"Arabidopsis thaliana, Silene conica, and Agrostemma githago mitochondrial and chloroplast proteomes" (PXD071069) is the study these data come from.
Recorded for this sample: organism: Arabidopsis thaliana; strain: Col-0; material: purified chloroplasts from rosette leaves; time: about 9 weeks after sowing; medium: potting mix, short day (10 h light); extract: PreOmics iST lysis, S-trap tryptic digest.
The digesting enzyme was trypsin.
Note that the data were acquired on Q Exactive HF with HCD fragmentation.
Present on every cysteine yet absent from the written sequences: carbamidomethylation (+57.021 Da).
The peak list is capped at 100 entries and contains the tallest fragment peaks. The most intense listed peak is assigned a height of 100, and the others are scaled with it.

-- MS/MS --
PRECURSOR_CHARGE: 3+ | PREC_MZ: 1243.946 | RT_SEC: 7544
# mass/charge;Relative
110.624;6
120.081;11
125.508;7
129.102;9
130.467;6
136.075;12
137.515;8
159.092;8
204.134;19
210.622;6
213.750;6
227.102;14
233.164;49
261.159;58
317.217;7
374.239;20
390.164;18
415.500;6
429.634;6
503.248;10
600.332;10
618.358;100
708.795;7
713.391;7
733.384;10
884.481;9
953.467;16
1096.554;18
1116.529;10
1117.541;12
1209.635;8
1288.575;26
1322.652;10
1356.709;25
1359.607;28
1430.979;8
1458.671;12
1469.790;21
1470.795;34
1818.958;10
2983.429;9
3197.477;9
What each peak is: y2 +GK at 204.13; y3 +L at 317.22; y6 +PFG at 618.36; y7 +D at 733.38; y9 +GY at 953.47; y10 +Y at 1116.53; y12 +GD at 1288.58; y13 +A at 1359.61; y14 +V at 1458.67; b2 +IF at 261.16; b3 +L at 374.24; b12 at 1356.71; b13 +I at 1469.79; y1-H2O at 129.10; a2 at 233.16; internal-PE at 227.10; internal-PEY at 390.16; internal-IPEY at 503.25; F immonium at 120.08; Y immonium at 136.08; y10 isotope at 1117.54; b13 isotope at 1470.80
ID: IFLPDGLLDRSEIPEYLNGEVAGDYGYDPFGLGK [fairly confident]
Molecular formula: C172H253N39O54
Explained intensity: 76%
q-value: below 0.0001
Neutral mass: 3728.816 Da